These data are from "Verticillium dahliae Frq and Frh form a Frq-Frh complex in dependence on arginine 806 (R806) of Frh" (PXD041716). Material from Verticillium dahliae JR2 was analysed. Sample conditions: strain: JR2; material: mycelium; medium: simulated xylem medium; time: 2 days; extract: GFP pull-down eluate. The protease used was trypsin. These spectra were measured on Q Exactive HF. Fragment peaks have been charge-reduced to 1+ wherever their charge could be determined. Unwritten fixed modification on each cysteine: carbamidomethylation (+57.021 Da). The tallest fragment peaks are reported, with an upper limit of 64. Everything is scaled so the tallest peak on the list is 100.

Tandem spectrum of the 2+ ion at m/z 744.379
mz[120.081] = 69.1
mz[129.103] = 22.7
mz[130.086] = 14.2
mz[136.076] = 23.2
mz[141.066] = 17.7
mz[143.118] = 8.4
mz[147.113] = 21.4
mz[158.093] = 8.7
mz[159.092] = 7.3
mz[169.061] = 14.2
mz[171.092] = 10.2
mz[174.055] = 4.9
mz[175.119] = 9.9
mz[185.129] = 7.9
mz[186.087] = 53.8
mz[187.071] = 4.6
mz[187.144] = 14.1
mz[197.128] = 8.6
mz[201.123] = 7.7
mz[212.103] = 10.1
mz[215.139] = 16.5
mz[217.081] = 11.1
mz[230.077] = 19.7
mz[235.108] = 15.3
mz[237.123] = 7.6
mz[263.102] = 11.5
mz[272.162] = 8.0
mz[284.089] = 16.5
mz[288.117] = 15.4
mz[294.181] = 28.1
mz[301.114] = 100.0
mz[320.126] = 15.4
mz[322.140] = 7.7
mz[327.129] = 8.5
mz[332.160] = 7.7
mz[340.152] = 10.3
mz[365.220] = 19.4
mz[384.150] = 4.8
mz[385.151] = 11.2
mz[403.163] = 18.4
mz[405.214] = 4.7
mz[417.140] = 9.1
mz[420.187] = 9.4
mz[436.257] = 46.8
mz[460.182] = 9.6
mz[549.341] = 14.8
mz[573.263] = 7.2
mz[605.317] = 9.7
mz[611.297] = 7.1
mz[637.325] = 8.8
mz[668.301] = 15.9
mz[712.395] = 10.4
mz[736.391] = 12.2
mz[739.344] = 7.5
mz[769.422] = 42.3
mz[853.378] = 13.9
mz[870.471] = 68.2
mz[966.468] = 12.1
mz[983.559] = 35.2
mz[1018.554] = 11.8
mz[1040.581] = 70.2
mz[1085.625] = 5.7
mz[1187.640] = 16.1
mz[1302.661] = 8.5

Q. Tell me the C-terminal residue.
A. The residue is lysine (K).

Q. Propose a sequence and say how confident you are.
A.
- ANDFGLTGYIAAFK (confident)

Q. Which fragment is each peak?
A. b3 = 301.11 | y10 = 1040.58 | immonium F = 120.08 | y8 = 870.47 | b2 = 186.09 | y4 = 436.26 | y7 = 769.42 | y9 = 983.56 | y2 = 294.18 | immonium Y = 136.08 | y1-H2O = 129.10 | y1 = 147.11 | internal ND = 230.08 | y3 = 365.22 | internal LT = 215.14 | b3-NH3 = 284.09 | y11 = 1187.64 | internal DFG = 320.13 | internal DF-CO = 235.11 | y5 = 549.34 | y1-NH3 = 130.09 | b2-NH3 = 169.06 | internal LT-CO = 187.14 | internal DF = 263.10 | y6 = 712.40 | a2 = 158.09 | internal LT-H2O = 197.13 | y12 = 1302.66 | internal GLT = 272.16 | internal IA = 185.13 | internal TGY = 322.14 | internal GYIA = 405.21

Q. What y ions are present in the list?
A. y1, y2, y3, y4, y5, y6, y7, y8, y9, y10, y11 and y12.